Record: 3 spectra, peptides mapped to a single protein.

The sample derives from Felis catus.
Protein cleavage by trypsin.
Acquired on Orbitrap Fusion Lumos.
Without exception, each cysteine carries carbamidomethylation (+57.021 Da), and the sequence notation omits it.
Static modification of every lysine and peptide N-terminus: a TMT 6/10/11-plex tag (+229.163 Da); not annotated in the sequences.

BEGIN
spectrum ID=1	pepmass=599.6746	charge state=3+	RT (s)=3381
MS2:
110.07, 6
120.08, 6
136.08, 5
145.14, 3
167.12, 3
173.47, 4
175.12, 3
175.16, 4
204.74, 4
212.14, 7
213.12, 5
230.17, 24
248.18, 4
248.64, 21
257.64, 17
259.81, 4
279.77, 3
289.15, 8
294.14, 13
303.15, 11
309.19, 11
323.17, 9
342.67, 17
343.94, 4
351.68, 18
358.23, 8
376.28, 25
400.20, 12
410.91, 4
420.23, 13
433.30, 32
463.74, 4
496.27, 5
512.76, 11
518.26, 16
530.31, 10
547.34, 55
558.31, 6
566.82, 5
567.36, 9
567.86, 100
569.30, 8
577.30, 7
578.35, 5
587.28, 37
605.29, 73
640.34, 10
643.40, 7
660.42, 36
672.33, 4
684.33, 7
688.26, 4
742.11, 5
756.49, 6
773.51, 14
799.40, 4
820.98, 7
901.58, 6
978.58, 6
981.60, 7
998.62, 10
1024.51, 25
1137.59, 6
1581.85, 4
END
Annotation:
y1: 376.28
y2: 433.30
y3: 547.34
y4: 660.42
y5: 773.51
y7: 998.62
b1: 358.23
b2: 518.26
b3: 605.29
b5: 799.40
b7: 1024.51
b8: 1137.59
y3-17: 530.31
y4-17: 643.40
y5-17: 756.49
y7-17: 981.60
b3-18: 587.28
b4-18: 684.33
a3: 577.30
PPQ internal: 323.17
PPPQ internal: 420.23
intact tag: 230.17
Putative peptide: QCSPPPQLLNGK - 99%

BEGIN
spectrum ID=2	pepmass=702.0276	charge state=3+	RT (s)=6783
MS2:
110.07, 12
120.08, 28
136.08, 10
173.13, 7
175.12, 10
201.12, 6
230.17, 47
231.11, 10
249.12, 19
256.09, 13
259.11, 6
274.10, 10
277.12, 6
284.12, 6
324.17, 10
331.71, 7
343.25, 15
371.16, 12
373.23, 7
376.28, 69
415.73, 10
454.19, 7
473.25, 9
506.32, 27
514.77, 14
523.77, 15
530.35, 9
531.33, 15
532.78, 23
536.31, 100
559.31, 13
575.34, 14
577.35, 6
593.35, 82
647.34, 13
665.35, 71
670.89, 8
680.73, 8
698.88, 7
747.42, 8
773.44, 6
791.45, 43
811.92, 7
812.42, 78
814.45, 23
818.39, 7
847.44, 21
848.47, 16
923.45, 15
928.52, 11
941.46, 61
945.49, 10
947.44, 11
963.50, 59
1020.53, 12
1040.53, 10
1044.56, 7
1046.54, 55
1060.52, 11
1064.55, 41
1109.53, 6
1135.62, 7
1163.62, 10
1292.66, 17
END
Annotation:
y1: 376.28
y2: 536.31
y3: 665.35
y4: 812.42
y5: 941.46
y6: 1040.53
b1: 343.25
b2: 506.32
b3: 593.35
b5: 791.45
b6: 848.47
b7: 963.50
b8: 1064.55
b9: 1163.62
b10: 1292.66
y3-18: 647.34
y3-18(2+): 324.17
y5-18: 923.45
b3-18: 575.34
b5-18: 773.44
b7-18: 945.49
b8-18: 1046.54
a9: 1135.62
TV-28 internal: 173.13
TV internal: 201.12
EF-28 internal: 249.12
TGD-18 internal: 256.09
EF-18 internal: 259.11
TGD internal: 274.10
EF internal: 277.12
PTGD internal: 371.16
imm F: 120.08
imm Y: 136.08
intact tag: 230.17
Putative peptide: LYSPTGDTVEFECK - 99%

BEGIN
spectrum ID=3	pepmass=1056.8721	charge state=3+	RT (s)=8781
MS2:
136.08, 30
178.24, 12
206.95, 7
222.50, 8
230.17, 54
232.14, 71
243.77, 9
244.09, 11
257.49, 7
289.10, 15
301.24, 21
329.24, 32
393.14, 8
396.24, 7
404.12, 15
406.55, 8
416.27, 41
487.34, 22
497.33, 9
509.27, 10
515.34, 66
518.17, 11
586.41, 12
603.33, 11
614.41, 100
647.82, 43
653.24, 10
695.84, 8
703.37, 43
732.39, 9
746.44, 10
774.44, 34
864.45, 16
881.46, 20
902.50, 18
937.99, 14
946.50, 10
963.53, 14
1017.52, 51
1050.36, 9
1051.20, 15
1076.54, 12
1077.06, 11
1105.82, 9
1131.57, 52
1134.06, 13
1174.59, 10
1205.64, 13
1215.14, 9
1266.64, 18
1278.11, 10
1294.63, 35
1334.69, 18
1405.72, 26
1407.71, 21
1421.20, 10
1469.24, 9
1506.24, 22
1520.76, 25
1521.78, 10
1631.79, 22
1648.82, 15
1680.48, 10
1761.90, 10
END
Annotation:
y2: 232.14
y5: 864.45
y6: 963.53
y8: 1205.64
y8(2+): 603.33
y9: 1334.69
y10: 1405.72
y10(2+): 703.37
y11: 1520.76
y12: 1648.82
y13: 1761.90
y13(2+): 881.46
y14(2+): 937.99
y16(2+): 1076.54
y17(2+): 1134.06
y19(2+): 1278.11
b1: 329.24
b2: 416.27
b3: 515.34
b4: 614.41
b5: 774.44
b6: 902.50
b7: 1017.52
b8: 1131.57
b9: 1294.63
b10: 1407.71
b21(2+): 1469.24
y6-17: 946.50
y12-17: 1631.79
b3-18: 497.33
a1: 301.24
a3: 487.34
a4: 586.41
a5: 746.44
a9: 1266.64
prec-17(3+): 1051.20
QD internal: 244.09
CQ internal: 289.10
DNY internal: 393.14
CQD internal: 404.12
CQDN internal: 518.17
VCKD internal: 732.39
imm Y: 136.08
intact tag: 230.17
Putative peptide: VSVVCQDNYIIQDAEEIVCKDGR - 99%

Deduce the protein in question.
Sushi domain-containing protein (CFH, A0ABI7ZF47).

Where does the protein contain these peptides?
QCSPPPQLLNGK (628-639), VSVVCQDNYIIQDAEEIVCKDGR (834-856), LYSPTGDTVEFECK (1137-1150).

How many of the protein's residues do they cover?
4%, that is 49 of 1181 residues.